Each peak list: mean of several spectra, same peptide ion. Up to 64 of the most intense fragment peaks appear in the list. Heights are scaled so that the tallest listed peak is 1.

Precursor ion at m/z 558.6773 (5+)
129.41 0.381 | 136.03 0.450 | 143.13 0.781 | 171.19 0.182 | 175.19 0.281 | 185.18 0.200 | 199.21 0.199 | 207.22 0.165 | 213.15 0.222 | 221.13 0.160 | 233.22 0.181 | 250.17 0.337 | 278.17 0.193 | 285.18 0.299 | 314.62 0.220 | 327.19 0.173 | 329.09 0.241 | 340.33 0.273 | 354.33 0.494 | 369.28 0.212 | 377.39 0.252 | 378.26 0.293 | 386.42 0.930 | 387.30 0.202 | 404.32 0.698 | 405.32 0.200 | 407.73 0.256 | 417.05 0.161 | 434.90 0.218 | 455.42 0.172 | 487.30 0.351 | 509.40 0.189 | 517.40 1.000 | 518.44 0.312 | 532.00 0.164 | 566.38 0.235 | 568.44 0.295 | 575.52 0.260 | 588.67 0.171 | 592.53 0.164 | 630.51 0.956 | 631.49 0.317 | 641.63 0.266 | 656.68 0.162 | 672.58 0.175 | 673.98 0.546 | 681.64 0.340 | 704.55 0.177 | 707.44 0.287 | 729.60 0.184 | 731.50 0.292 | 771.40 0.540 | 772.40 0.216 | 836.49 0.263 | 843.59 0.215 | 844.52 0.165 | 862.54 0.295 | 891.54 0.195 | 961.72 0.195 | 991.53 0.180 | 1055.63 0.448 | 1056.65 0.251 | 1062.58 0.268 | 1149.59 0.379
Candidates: {"HM(+15.99)HSFDPPYAHNGVKPDNVLITQR": "confident, 99%"}
PTMs: oxidation on M2
Chemical formula: C123H185N37O36S
Calculated mass: 2788.3504 Da
Explained intensity: 48%
Fragment annotation: 136.03 is Y immonium; 143.13 is b2++; 175.19 is y1+; 285.18 is b2+; 386.42 is b6++; 404.32 is y3+; 405.32 is y3+ isotope; 434.90 is b7++; 509.40 is b4+; 517.40 is y4+; 518.44 is y4+ isotope; 592.53 is y10++; 630.51 is y5+; 631.49 is y5+ isotope; 673.98 is y18+++; 729.60 is y6+; 771.40 is b6+; 772.40 is b6+ isotope; 843.59 is y7+; 961.72 is y17++; 1055.63 is y9+; 1056.65 is y9+ isotope

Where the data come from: The sample analysed here came from Zea mays. Frag. method: HCD. Fragment masses are of low resolution, good to about 0.5 m/z.